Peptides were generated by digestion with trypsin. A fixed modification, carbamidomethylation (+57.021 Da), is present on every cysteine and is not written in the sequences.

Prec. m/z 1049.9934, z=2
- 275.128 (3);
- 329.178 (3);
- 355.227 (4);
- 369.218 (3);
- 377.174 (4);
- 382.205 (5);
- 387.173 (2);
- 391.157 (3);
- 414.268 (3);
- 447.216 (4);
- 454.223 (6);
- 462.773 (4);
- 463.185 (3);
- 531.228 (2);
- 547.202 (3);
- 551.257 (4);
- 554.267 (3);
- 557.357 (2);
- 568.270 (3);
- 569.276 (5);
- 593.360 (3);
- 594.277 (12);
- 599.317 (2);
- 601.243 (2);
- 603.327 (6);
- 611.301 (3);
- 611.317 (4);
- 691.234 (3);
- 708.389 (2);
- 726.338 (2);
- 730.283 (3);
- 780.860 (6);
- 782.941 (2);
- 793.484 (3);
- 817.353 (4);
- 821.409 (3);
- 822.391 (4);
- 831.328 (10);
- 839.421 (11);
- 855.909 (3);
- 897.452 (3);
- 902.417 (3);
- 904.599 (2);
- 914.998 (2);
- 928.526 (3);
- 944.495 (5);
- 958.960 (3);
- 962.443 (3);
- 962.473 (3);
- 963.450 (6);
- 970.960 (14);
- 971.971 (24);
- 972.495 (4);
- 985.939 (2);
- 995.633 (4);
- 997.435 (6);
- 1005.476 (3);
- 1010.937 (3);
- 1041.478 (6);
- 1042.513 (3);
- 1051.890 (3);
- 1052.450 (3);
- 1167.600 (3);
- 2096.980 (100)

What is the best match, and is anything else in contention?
{"GTPLGNADISQLTTEYCMK": "99%"}

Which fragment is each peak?
970.960: y17^2
594.277: b7-NH3
839.421: b9
831.328: y6
1041.478: precursor-NH3^2
382.205: internal-PLGN
822.391: b9-NH3
611.317: b7
568.270: internal-PLGNAD
962.443: y17-NH3^2
730.283: y5
369.218: b4
1167.600: b12
821.409: b9-H2O
329.178: internal-ISQ
601.243: y4
726.338: b8